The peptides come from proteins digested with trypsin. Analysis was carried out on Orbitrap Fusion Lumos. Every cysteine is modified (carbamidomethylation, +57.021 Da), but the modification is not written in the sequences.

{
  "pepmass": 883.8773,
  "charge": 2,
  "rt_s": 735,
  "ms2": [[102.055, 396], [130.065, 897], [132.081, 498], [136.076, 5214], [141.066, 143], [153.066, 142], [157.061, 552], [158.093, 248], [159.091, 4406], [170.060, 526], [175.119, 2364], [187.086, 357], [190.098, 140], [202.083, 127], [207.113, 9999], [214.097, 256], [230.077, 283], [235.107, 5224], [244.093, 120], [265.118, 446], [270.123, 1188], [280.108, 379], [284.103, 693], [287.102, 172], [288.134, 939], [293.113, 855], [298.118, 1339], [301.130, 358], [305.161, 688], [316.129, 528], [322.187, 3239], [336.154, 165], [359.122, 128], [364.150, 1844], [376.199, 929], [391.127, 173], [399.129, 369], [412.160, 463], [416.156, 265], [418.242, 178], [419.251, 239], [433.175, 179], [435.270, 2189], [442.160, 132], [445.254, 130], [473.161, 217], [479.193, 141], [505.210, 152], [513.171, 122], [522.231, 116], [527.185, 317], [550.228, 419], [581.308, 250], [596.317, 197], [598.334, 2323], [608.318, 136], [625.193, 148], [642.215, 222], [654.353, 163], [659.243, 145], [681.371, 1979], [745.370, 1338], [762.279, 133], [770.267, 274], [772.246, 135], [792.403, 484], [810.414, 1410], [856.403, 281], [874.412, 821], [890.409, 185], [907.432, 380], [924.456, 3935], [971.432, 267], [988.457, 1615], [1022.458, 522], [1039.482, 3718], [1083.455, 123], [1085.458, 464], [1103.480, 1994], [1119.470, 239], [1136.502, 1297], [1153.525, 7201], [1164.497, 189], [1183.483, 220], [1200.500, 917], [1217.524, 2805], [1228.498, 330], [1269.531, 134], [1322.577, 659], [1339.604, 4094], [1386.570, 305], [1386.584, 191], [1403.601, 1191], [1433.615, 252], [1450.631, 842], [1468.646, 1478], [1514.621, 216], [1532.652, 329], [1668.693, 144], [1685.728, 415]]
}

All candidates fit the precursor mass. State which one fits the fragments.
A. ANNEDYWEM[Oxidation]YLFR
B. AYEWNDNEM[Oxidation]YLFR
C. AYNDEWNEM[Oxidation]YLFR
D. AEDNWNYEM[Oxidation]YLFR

Choice B, AYEWNDNEM[Oxidation]YLFR. Ion types: b and y; matched: 6 for A, 14 for B, 9 for C and 6 for D.

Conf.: 0.99
Explained peaks: 102.055: E immonium, 136.076: Y immonium, 158.093: y1-NH3, 159.091: W immonium, 175.119: y1, 202.083: int(ND-CO), 207.113: a2, 230.077: int(ND), 235.107: b2, 244.093: int(NE), 265.118: int(YE-CO), 288.134: int(EW-CO), 293.113: int(YE), 298.118: int(EW-H2O), 301.130: int(WN), 305.161: y2-NH3, 316.129: int(EW), 322.187: y2, 336.154: a3, 359.122: int(DNE), 364.150: b3, 391.127: int(NEM[Oxidation]), 416.156: int(WND), 418.242: y3-NH3, 435.270: y3, 473.161: int(NDNE), 479.193: int(YEW), 522.231: a4, 550.228: b4, 581.308: y4-NH3, 598.334: y4, 681.371: y5-CH4SO, 745.370: y5, 762.279: b6-NH3, 810.414: y6-CH4SO, 856.403: y6-H2O, 874.412: y6, 924.456: y7-CH4SO, 971.432: y7-NH3, 988.457: y7, 1039.482: y8-CH4SO, 1103.480: y8, 1153.525: y9-CH4SO, 1200.500: y9-NH3, 1217.524: y9, 1339.604: y10-CH4SO, 1386.584: y10-NH3, 1403.601: y10, 1468.646: y11-CH4SO, 1514.621: y11-H2O, 1532.652: y11